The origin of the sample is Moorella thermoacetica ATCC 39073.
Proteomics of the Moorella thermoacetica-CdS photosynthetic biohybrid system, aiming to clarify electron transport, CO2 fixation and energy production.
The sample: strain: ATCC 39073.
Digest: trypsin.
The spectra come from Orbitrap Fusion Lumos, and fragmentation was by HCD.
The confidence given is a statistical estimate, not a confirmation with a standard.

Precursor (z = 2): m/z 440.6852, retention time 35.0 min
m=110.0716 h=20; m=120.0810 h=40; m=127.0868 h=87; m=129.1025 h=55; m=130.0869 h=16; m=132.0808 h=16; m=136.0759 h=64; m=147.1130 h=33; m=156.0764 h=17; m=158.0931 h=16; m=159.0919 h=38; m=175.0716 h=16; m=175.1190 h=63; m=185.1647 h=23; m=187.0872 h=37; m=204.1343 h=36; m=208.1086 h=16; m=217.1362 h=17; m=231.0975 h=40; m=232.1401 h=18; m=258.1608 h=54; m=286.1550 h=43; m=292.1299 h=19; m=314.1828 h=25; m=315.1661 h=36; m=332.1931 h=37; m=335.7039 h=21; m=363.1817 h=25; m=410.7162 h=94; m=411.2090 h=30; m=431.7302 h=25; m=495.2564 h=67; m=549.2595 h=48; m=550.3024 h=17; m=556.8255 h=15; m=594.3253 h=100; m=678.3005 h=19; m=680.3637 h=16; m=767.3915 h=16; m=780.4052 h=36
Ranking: {"DSEWMGR": 0.98}
PTMs: none
Elemental formula: C36H53N11O13S
Monoisotopic mass: 879.3545 Da
Backbone bonds with an ion: 5 of 6
Fragment matches: 175.12 is y1, 549.26 is y4, 159.09 is immonium W, 363.18 is y3, 678.30 is y5, 232.14 is y2, 158.09 is y1-NH3, 175.07 is a2